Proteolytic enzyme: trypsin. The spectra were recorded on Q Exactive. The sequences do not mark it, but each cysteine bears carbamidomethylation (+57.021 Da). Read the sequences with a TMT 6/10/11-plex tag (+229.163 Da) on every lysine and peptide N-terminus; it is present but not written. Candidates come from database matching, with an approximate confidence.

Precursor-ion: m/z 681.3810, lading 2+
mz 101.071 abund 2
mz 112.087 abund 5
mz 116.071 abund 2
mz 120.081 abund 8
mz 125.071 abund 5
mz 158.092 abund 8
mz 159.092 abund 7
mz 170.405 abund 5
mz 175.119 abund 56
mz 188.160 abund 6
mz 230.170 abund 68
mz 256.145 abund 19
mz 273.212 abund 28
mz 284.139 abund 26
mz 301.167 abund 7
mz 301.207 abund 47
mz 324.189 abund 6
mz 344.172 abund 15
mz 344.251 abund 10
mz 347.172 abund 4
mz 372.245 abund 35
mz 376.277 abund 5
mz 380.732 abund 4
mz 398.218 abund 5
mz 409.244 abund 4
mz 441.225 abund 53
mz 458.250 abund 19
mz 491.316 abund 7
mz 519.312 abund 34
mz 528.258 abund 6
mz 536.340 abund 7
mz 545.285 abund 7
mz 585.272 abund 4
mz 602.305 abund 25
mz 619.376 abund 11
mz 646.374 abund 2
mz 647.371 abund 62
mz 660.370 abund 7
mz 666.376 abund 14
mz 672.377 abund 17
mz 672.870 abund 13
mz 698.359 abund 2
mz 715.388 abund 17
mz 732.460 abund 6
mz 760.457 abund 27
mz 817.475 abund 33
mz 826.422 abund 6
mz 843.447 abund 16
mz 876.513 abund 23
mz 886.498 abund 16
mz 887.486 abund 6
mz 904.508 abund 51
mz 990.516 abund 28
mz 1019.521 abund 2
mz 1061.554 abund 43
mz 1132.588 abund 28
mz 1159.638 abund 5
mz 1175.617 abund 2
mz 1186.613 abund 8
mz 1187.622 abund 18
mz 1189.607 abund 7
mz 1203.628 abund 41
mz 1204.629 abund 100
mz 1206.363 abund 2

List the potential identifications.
{"AAFQLGSPWR": "99%"}

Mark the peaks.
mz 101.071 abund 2 imm(Q)
mz 112.087 abund 5 imm(R-NH3)
mz 116.071 abund 2 ?
mz 120.081 abund 8 imm(F)
mz 125.071 abund 5 ?
mz 158.092 abund 8 y1-NH3
mz 159.092 abund 7 imm(W)
mz 170.405 abund 5 ?
mz 175.119 abund 56 y1
mz 188.160 abund 6 ?
mz 230.170 abund 68 whole tag
mz 256.145 abund 19 int(PW-CO)
mz 273.212 abund 28 a1
mz 284.139 abund 26 int(PW)
mz 301.167 abund 7 ?
mz 301.207 abund 47 b1
mz 324.189 abund 6 ?
mz 344.172 abund 15 y2-NH3
mz 344.251 abund 10 a2
mz 347.172 abund 4 int(AFQ)
mz 372.245 abund 35 b2
mz 376.277 abund 5 ?
mz 380.732 abund 4 ?
mz 398.218 abund 5 ?
mz 409.244 abund 4 ?
mz 441.225 abund 53 y3-NH3
mz 458.250 abund 19 y3
mz 491.316 abund 7 a3
mz 519.312 abund 34 b3
mz 528.258 abund 6 y4-NH3
mz 536.340 abund 7 ?
mz 545.285 abund 7 y4
mz 585.272 abund 4 y5-NH3
mz 602.305 abund 25 y5
mz 619.376 abund 11 a4
mz 646.374 abund 2 ?
mz 647.371 abund 62 b4
mz 660.370 abund 7 ?
mz 666.376 abund 14 ?
mz 672.377 abund 17 parent-H2O^2
mz 672.870 abund 13 parent-NH3^2
mz 698.359 abund 2 y6-NH3
mz 715.388 abund 17 y6
mz 732.460 abund 6 a5
mz 760.457 abund 27 b5
mz 817.475 abund 33 b6
mz 826.422 abund 6 y7-NH3
mz 843.447 abund 16 y7
mz 876.513 abund 23 a7
mz 886.498 abund 16 b7-H2O
mz 887.486 abund 6 b7-NH3
mz 904.508 abund 51 b7
mz 990.516 abund 28 y8
mz 1019.521 abund 2 ?
mz 1061.554 abund 43 y9
mz 1132.588 abund 28 ?
mz 1159.638 abund 5 ?
mz 1175.617 abund 2 ?
mz 1186.613 abund 8 ?
mz 1187.622 abund 18 ?
mz 1189.607 abund 7 ?
mz 1203.628 abund 41 ?
mz 1204.629 abund 100 ?
mz 1206.363 abund 2 ?

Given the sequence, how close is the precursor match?
Expected m/z 681.3800; deviation +1.5 ppm.